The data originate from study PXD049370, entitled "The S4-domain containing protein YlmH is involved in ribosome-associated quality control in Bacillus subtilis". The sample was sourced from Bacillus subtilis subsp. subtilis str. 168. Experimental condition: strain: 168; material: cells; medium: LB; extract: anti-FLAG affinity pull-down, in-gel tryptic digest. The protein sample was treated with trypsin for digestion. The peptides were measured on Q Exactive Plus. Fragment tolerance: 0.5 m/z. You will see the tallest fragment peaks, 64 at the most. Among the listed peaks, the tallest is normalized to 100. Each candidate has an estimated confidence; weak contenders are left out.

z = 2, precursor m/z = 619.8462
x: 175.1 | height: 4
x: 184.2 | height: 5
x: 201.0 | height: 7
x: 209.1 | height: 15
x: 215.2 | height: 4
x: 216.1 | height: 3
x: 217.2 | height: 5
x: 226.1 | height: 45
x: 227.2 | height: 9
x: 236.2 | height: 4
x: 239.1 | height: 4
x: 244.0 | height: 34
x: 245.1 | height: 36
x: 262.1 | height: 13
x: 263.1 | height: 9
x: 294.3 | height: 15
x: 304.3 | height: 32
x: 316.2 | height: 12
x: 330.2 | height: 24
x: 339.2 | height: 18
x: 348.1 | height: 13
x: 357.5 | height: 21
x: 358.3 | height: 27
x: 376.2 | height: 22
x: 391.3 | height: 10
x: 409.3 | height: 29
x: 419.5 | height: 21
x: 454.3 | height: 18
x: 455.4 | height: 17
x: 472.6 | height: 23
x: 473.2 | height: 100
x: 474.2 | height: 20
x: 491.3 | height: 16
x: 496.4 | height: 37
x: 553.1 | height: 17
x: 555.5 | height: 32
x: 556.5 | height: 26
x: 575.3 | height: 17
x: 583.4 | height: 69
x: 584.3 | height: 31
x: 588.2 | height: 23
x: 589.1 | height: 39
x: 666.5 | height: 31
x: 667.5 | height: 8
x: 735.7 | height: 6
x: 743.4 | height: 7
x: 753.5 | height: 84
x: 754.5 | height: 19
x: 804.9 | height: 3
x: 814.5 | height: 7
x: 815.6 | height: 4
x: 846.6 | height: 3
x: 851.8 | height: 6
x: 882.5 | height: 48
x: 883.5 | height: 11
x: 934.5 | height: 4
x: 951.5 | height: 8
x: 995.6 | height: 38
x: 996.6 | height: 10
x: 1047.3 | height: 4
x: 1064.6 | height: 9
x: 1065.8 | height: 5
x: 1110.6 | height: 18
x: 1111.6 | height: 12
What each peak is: 175.1 = y1, 226.1 = b2-18, 339.2 = b3-18, 496.4 = y4, 666.5 = y6, 667.5 = y6 isotope, 743.4 = b7, 753.5 = y7, 754.5 = y7 isotope, 814.5 = b8, 815.6 = b8 isotope, 882.5 = y8, 883.5 = y8 isotope, 934.5 = b9-17, 951.5 = b9, 995.6 = y9, 996.6 = y9 isotope, 1064.6 = b10, 1065.8 = b10 isotope, 1110.6 = y10, 1111.6 = y10 isotope
Proposed peptide: KN[+0.9840]IESGIAHIR
Confidence: 99%
Modified residues: deamidation on N2 | Elemental formula: C53H91N17O17 | Calculated monoisotopic mass: 1237.6779 Da | Precursor mass error: -0.0 ppm | Explained intensity: 34% | Cleavages seen: 9 of 10 | Organism: Bacillus subtilis | Neutral mass: 1237.678 Da | Order not fixed by the main ion series: G6-I7